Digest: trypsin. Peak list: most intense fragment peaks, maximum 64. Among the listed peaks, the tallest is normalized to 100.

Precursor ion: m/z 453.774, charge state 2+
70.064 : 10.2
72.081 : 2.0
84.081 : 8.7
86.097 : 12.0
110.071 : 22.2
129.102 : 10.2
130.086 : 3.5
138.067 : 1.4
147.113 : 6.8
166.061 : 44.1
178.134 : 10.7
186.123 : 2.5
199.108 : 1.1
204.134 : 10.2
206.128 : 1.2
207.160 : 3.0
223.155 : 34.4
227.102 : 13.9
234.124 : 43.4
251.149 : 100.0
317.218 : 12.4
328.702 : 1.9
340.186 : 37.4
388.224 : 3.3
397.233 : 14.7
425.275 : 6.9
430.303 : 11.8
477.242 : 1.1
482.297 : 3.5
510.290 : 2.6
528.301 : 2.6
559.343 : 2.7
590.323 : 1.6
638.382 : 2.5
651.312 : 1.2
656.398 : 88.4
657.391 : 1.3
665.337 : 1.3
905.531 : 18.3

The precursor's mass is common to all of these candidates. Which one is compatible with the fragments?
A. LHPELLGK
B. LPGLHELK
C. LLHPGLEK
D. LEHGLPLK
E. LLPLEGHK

Answer A: LHPELLGK. Matched b and y ions by option: 11 for A, 2 for B, 2 for C, 2 for D and 2 for E.

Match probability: 0.99
Fragment annotation: b2 = 251.149; y6 = 656.398; int(PEL) = 340.186; a2 = 223.155; imm. H = 110.071; y7++ = 397.233; int(PE) = 227.102; y3 = 317.218; imm. L/I = 86.097; y4 = 430.303; imm. P = 70.064; y2 = 204.134; y1-H2O = 129.102; imm. K-NH3 = 84.081; y1 = 147.113; y1-NH3 = 130.086; y7-H2O++ = 388.224; y5 = 559.343; int(PELLG) = 510.290; y2-H2O = 186.123; y6-H2O = 638.382; y6++ = 328.702; b5 = 590.323; b4 = 477.242; int(PE-CO) = 199.108